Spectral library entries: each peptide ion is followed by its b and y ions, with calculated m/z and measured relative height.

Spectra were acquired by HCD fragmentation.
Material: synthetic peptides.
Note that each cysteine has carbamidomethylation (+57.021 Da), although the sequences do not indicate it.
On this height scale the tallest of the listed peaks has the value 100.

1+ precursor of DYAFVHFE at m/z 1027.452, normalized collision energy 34
- '148.060' '2' <y1+>
- '279.098' '36' <b2+>
- '295.129' '16' <y2+>
- '350.135' '100' <b3+>
- '432.188' '88' <y3+>
- '497.203' '37' <b4+>
- '531.256' '11' <y4+>
- '596.271' '15' <b5+>
- '678.325' '6' <y5+>
- '733.330' '23' <b6+>
- '749.362' '3' <y6+>
- '880.399' '6' <b7+>

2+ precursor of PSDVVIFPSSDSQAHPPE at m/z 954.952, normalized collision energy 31
- '148.060' '1' <y1+>
- '185.092' '6' <b2+>
- '245.113' '11' <y2+>
- '300.119' '68' <b3+>
- '342.166' '50' <y3+>
- '399.187' '100' <b4+>
- '479.225' '11' <y4+>
- '498.256' '86' <b5+>
- '550.262' '3' <y5+>
- '576.252' '4' <y11++>
- '611.340' '33' <b6+>
- '649.786' '2' <y12++>
- '758.408' '13' <b7+>
- '765.353' '9' <y7+>
- '880.380' '2' <y8+>
- '967.412' '3' <y9+>
- '1054.444' '7' <y10+>
- '1151.496' '78' <y11+>
- '1298.565' '48' <y12+>
- '1411.649' '26' <y13+>
- '1510.717' '9' <y14+>
- '1567.739' '4' <b15+>

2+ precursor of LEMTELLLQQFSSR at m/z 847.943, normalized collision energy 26
- '175.119' '4' <y1+>
- '243.134' '39' <b2+>
- '262.151' '12' <y2+>
- '349.183' '25' <y3+>
- '374.174' '7' <b3+>
- '475.222' '14' <b4+>
- '496.251' '26' <y4+>
- '604.265' '18' <b5+>
- '624.310' '38' <y5+>
- '717.349' '27' <b6+>
- '726.879' '3' <y12++>
- '752.369' '75' <y6+>
- '830.433' '28' <b7+>
- '865.453' '100' <y7+>
- '943.517' '10' <b8+>
- '978.537' '73' <y8+>
- '1071.575' '4' <b9+>
- '1091.621' '43' <y9+>
- '1199.634' '3' <b10+>
- '1220.663' '21' <y10+>
- '1321.711' '18' <y11+>
- '1452.752' '11' <y12+>

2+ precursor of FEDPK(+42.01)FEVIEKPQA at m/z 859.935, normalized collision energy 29
- '218.114' '6' <y2+>
- '277.118' '21' <b2+>
- '315.166' '100' <y3+>
- '392.145' '25' <b3+>
- '443.261' '33' <y4+>
- '572.304' '29' <y5+>
- '615.840' '2' <y10++>
- '659.304' '27' <b5+>
- '664.366' '100' <y11++>
- '685.388' '37' <y6+>
- '721.880' '7' <y12++>
- '784.456' '25' <y7+>
- '806.372' '16' <b6+>
- '913.499' '35' <y8+>
- '935.415' '10' <b7+>
- '1034.483' '13' <b8+>
- '1060.567' '35' <y9+>
- '1147.567' '4' <b9+>
- '1230.673' '7' <y10+>
- '1327.726' '13' <y11+>
- '1442.753' '7' <y12+>

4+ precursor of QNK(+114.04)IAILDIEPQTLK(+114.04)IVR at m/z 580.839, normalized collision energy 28
- '175.119' '6' <y1+>
- '243.109' '1' <b2+>
- '274.187' '5' <y2+>
- '315.208' '2' <y4++>
- '335.188' '3' <b5++>
- '371.750' '2' <y5++>
- '387.271' '6' <y3+>
- '391.730' '8' <b6++>
- '422.274' '1' <y6++>
- '448.272' '3' <b7++>
- '485.247' '2' <b3+>
- '505.785' '4' <b8++>
- '513.635' '4' <y12+++>
- '534.830' '100' <y8++>
- '562.327' '2' <b9++>
- '598.331' '4' <b4+>
- '599.351' '10' <y9++>
- '629.409' '14' <y4+>
- '655.893' '9' <y10++>
- '669.368' '14' <b5+>
- '675.375' '1' <b11++>
- '713.407' '25' <y11++>
- '742.493' '6' <y5+>
- '769.949' '19' <y12++>
- '782.452' '16' <b6+>
- '826.491' '3' <y13++>
- '843.541' '10' <y6+>
- '862.009' '1' <y14++>
- '971.600' '3' <y7+>
- '1010.563' '3' <b8+>
- '1068.652' '34' <y8+>
- '1197.695' '3' <y9+>
- '1252.690' '1' <b10+>

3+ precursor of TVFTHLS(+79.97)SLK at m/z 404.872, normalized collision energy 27
- '147.113' '100' <y1+>
- '201.123' '17' <b2+>
- '260.197' '6' <y2+>
- '348.192' '1' <b3+>
- '382.689' '10' <y6++>
- '433.213' '5' <y7++>
- '506.747' '13' <y8++>
- '556.281' '3' <y9++>
- '627.311' '5' <y5+>
- '764.370' '3' <y6+>
- '865.418' '2' <y7+>

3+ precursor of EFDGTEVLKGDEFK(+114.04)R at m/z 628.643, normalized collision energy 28
- '175.119' '9' <y1+>
- '277.118' '8' <b2+>
- '392.145' '4' <b3+>
- '417.257' '4' <y2+>
- '497.259' '25' <y7++>
- '553.801' '27' <y8++>
- '564.325' '8' <y3+>
- '603.336' '29' <y9++>
- '667.857' '42' <y10++>
- '693.368' '11' <y4+>
- '718.381' '32' <y11++>
- '746.891' '77' <y12++>
- '804.405' '100' <y13++>
- '808.395' '8' <y5+>
- '865.416' '39' <y6+>
- '877.939' '9' <y14++>
- '993.511' '12' <y7+>
- '1106.595' '8' <y8+>

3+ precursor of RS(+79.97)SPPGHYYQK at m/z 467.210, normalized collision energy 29
- '147.113' '43' <y1+>
- '275.171' '11' <y2+>
- '324.107' '13' <b2+>
- '369.682' '52' <y5++>
- '400.166' '100' <b7++>
- '411.139' '14' <b3+>
- '438.235' '29' <y3+>
- '446.719' '9' <y7++>
- '481.698' '69' <b8++>
- '495.246' '14' <y8++>
- '508.192' '12' <b4+>
- '538.762' '8' <y9++>
- '563.229' '37' <b9++>
- '601.298' '65' <y4+>
- '627.259' '12' <b10++>
- '662.266' '50' <b6+>
- '738.357' '15' <y5+>
- '795.378' '29' <y6+>
- '799.325' '13' <b7+>
- '892.431' '25' <y7+>
- '962.388' '2' <b8+>

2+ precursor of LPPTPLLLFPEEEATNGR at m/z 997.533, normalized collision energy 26
- '211.144' '21' <b2+>
- '308.197' '3' <b3+>
- '409.245' '15' <b4+>
- '506.297' '3' <b5+>
- '518.268' '2' <y5+>
- '619.381' '5' <b6+>
- '647.311' '2' <y6+>
- '732.465' '8' <b7+>
- '776.353' '1' <y7+>
- '793.415' '8' <y14++>
- '845.549' '9' <b8+>
- '892.465' '7' <y16++>
- '940.991' '100' <y17++>
- '992.618' '9' <b9+>
- '1002.449' '28' <y9+>
- '1149.517' '18' <y10+>
- '1262.601' '12' <y11+>
- '1375.685' '5' <y12+>
- '1488.769' '1' <y13+>
- '1585.822' '19' <y14+>
- '1686.870' '2' <y15+>
- '1783.922' '18' <y16+>

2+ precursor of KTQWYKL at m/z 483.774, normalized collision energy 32
- '132.102' '47' <y1+>
- '230.150' '16' <b2+>
- '260.197' '100' <y2+>
- '358.208' '16' <b3+>
- '418.227' '5' <b6++>
- '423.260' '37' <y3+>
- '544.288' '26' <b4+>
- '609.340' '37' <y4+>
- '707.351' '63' <b5+>
- '737.398' '16' <y5+>
- '835.446' '21' <b6+>
- '838.446' '58' <y6+>